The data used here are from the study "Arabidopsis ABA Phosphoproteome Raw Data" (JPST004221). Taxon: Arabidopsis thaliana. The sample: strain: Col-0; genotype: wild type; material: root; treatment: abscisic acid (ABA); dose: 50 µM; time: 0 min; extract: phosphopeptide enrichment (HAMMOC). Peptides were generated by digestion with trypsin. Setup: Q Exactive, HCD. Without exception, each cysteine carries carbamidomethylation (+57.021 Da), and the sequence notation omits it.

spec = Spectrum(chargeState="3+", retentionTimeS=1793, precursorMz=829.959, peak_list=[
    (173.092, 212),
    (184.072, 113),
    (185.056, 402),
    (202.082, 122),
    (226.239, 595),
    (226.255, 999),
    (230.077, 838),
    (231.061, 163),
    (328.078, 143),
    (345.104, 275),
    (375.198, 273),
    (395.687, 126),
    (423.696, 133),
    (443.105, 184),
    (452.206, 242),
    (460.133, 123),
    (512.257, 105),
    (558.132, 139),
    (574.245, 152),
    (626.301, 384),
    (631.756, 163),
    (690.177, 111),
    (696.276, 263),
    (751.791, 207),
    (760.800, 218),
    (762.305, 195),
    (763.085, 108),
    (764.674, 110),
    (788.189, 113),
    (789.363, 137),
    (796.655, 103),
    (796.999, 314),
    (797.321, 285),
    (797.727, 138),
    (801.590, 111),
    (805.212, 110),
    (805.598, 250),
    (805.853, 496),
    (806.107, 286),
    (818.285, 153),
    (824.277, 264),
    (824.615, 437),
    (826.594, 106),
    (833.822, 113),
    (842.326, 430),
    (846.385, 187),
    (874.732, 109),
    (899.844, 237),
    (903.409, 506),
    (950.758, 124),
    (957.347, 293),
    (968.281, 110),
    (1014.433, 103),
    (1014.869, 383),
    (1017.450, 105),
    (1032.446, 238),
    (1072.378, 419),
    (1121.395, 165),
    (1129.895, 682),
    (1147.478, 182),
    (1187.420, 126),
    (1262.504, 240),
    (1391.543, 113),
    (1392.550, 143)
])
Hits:
#1 N(deam)NDDDDDYEEDDEGGYGGHGGGGK: 0.55
#2 NN(deam)DDDDDYEEDDEGGYGGHGGGGK: 0.45
Assigned peaks, taking the likeliest candidate:
b2+: 230.077
y22++: 1129.895
y11+: 903.409
parent-NH3+++ iso1: 824.615
y17++: 842.326
y21++: 1072.378
y8+: 626.301
y20++: 1014.869
y19++: 957.347
b3+: 345.104
y5+: 375.198
parent-NH3+++: 824.277
y15++: 696.276
y11++: 452.206
y14+: 1262.504
y12+: 1032.446
y18++: 899.844
y16++: 760.800
y16-H2O++: 751.791
y10+: 846.385
b4-NH3+: 443.105
y13+: 1147.478
y22-NH3++: 1121.395
internal-DD: 231.061
y14++: 631.756
y13++: 574.245
y15+ iso1: 1392.550
b3-NH3+: 328.078
b5-NH3+: 558.132
y9+: 789.363
y10++: 423.696
b4+: 460.133
a2+: 202.082
y17-NH3++: 833.822
y15+: 1391.543
b7-NH3+: 788.189
b6+: 690.177
b8+: 968.281
b7+: 805.212
y6+: 512.257
y12-H2O+: 1014.433